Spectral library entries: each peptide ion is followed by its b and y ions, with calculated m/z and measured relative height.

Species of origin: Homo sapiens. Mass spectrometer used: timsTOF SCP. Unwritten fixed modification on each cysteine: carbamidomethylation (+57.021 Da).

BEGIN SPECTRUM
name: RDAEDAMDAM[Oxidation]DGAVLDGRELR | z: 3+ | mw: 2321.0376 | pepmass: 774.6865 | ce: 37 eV
|ProductMz|rel. int.|Ion|
|---|---|---|
|288.2030|55|y2|
|294.1246|48|b5^2|
|315.6877|100|y5^2|
|373.2012|52|y6^2|
|472.2150|40|b4|
|479.2774|60|y8^2|
|543.3067|73|y10^2|
|587.2420|30|b5|
|600.8202|6|y11^2|
|630.3682|7|y5|
|658.2791|45|b6|
|683.2559|77|b13^2|
|709.8564|56|y13^2|
|745.3951|53|y6|
|767.3699|51|y14^2|
|789.3196|71|b7|
|858.4792|17|y7|
|868.4088|68|y16^2|
|904.3465|63|b8|
|925.9222|80|y17^2|
|1074.4702|68|b20^2|
END SPECTRUM

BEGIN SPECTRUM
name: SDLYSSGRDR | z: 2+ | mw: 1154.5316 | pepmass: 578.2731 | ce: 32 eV
|ProductMz|rel. int.|Ion|
|---|---|---|
|203.0663|79|b2|
|316.1503|100|b3|
|479.2137|92|b4|
|503.2685|91|y4|
|590.3005|43|y5|
|677.3325|67|y6|
|840.3959|36|y7|
|981.4272|52|b9|
END SPECTRUM

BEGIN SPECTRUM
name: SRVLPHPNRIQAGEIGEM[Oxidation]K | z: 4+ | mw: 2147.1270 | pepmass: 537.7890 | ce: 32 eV
|ProductMz|rel. int.|Ion|
|---|---|---|
|228.6501|53|b4^2|
|294.1482|39|y2|
|343.2088|100|b3|
|345.7059|55|b6^2|
|423.1908|53|y3|
|451.2538|35|b8^2|
|456.2929|92|b4|
|480.2122|54|y4|
|529.3043|28|b9^2|
|553.3456|83|b5|
|593.2963|5|y5|
|649.8757|28|b11^2|
|690.4045|40|b6|
|713.9049|55|b13^2|
|729.8721|48|y13^2|
|778.4262|70|b14^2|
|798.4016|52|y14^2|
|850.3975|22|y8|
|863.4790|46|b16^2|
END SPECTRUM

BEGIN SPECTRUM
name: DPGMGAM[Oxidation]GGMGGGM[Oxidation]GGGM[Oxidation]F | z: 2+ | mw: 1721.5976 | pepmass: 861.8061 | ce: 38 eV
|ProductMz|rel. int.|Ion|
|---|---|---|
|270.1085|80|b3|
|313.1216|74|y2|
|370.1431|48|y3|
|401.1489|46|b4|
|427.1646|38|y4|
|458.1704|46|b5|
|484.1860|100|y5|
|529.2075|49|b6|
|631.2214|28|y6|
|676.2429|78|b7|
|688.2429|56|y7|
|733.2644|69|b8|
|745.2644|48|y8|
|790.2858|45|b9|
|802.2858|49|y9|
|921.3263|59|b10|
|933.3263|19|y10|
|978.3478|53|b11|
|990.3478|42|y11|
|1035.3693|8|b12|
|1047.3693|38|y12|
|1092.3907|24|b13|
|1194.4047|37|y13|
|1239.4261|34|b14|
|1265.4418|45|y14|
|1322.4633|35|y15|
|1353.4690|52|b16|
|1410.4905|26|b17|
END SPECTRUM

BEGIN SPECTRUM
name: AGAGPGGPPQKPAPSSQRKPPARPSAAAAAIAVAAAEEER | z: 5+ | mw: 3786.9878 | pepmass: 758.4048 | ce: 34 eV
|ProductMz|rel. int.|Ion|
|---|---|---|
|257.1244|72|b4|
|304.1616|7|y2|
|317.1456|63|y5^2|
|352.6641|100|y6^2|
|354.1772|89|b5|
|411.1987|54|b6|
|433.2041|73|y3|
|437.7169|78|y8^2|
|562.2467|77|y4|
|565.2729|43|b8|
|633.2839|18|y5|
|704.3210|73|y6|
|707.3702|98|y15^2|
|775.3581|62|y7|
|790.3842|32|b10|
|874.4265|67|y8|
|885.4739|36|b19^2|
|918.4792|91|b11|
|945.4636|36|y9|
|982.5267|55|b21^2|
END SPECTRUM

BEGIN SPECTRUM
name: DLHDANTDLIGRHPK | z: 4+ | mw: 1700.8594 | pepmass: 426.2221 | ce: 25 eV
|ProductMz|rel. int.|Ion|
|---|---|---|
|244.1656|44|y2|
|297.6772|62|y5^2|
|354.2192|71|y6^2|
|366.1772|68|b3|
|384.1696|5|b7^2|
|410.7612|78|y7^2|
|468.2747|100|y8^2|
|481.2041|81|b4|
|518.7985|43|y9^2|
|537.3256|5|y4|
|552.2413|41|b5|
|554.7671|11|b10^2|
|594.3470|26|y5|
|666.2842|46|b6|
|668.8521|50|y12^2|
|707.4311|43|y6|
|820.5152|19|y7|
|882.3588|35|b8|
|1321.6495|39|b12|
END SPECTRUM

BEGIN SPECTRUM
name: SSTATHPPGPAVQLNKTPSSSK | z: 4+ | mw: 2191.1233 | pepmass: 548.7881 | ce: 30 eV
|ProductMz|rel. int.|Ion|
|---|---|---|
|253.1345|54|y5^2|
|303.6583|100|y6^2|
|408.2089|45|y4|
|467.2249|66|b10^2|
|481.2693|33|y9^2|
|505.2617|65|y5|
|545.2986|69|y10^2|
|552.2776|9|b12^2|
|606.3093|54|y6|
|678.8777|32|y13^2|
|734.4043|47|y7|
|755.9149|50|y15^2|
|804.4412|52|y16^2|
|836.3897|27|b9|
|848.4472|39|y8|
|872.9706|60|y17^2|
|961.5313|23|y9|
|1089.5898|27|y10|
END SPECTRUM

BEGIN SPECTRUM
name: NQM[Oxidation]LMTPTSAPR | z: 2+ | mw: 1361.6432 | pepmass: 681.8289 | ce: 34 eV
|ProductMz|rel. int.|Ion|
|---|---|---|
|390.1442|63|b3|
|503.2282|68|b4|
|628.3413|36|y6|
|634.2687|32|b5|
|729.3890|23|y7|
|860.4294|100|y8|
|1120.5490|61|y10|
END SPECTRUM